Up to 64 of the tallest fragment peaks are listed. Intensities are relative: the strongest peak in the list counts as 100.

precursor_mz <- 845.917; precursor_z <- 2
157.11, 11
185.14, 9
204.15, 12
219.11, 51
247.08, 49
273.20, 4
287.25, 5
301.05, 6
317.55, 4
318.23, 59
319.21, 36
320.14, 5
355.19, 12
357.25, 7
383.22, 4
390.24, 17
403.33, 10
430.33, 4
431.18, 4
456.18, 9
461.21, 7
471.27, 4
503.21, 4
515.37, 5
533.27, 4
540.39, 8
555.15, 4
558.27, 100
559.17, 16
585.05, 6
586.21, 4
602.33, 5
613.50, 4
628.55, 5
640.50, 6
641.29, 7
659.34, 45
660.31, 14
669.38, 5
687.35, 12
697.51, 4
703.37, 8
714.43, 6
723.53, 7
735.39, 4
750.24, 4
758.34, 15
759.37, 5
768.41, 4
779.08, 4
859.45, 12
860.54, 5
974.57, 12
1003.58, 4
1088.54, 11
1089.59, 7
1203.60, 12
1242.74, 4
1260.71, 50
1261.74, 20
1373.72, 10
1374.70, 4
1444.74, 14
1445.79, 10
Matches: {"FVALGDNDTVTPAADGK": 0.99}
Elemental formula: C73H115N19O27 | Theoretical neutral mass: 1689.8210 Da | Share of listed intensity explained: 79% | Bonds covered: 14 of 16 | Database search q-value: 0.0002 | Protein: SLH domain-containing protein (Ccel_3398, B8I1Q1) | Protein positions: 706-722 | Observed mass: 1689.819 Da
Matched peaks: 204.15 (y2); 219.11 (a2); 247.08 (b2); 318.23 (b3); 319.21 (y3); 390.24 (y4); 403.33 (a4); 430.33 (y9++); 431.18 (b4); 461.21 (y5); 471.27 (b5-NH3); 540.39 (y6-H2O); 558.27 (y6); 559.17 (y6 M+1); 602.33 (y12++); 641.29 (y7-H2O); 659.34 (y7); 660.31 (y7 M+1); 687.35 (y14++); 758.34 (y8); 759.37 (y8 M+1); 859.45 (y9); 860.54 (y9 M+1); 974.57 (y10); 1088.54 (y11); 1089.59 (y11 M+1); 1203.60 (y12); 1242.74 (y13-H2O); 1260.71 (y13); 1261.74 (y13 M+1); 1373.72 (y14); 1374.70 (y14 M+1); 1444.74 (y15); 1445.79 (y15 M+1)

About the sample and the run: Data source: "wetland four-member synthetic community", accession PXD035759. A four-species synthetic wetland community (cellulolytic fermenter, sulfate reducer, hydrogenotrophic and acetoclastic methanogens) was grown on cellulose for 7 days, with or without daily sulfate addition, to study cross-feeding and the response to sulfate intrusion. Conditions of this sample: organism: Ruminiclostridium cellulolyticum + Desulfovibrio vulgaris + Methanospirillum hungatei + Methanosaeta concilii; strain: H10 + Hildenborough + JF-1 + GP6; material: cells (quad-culture cell pellet); medium: modified VM medium with 10 g/L cellulose. Proteins were subjected to digestion with trypsin. Instrument used: LTQ Orbitrap Elite. Fragmentation used: HCD. Expect fragment mass errors of up to 0.5 m/z.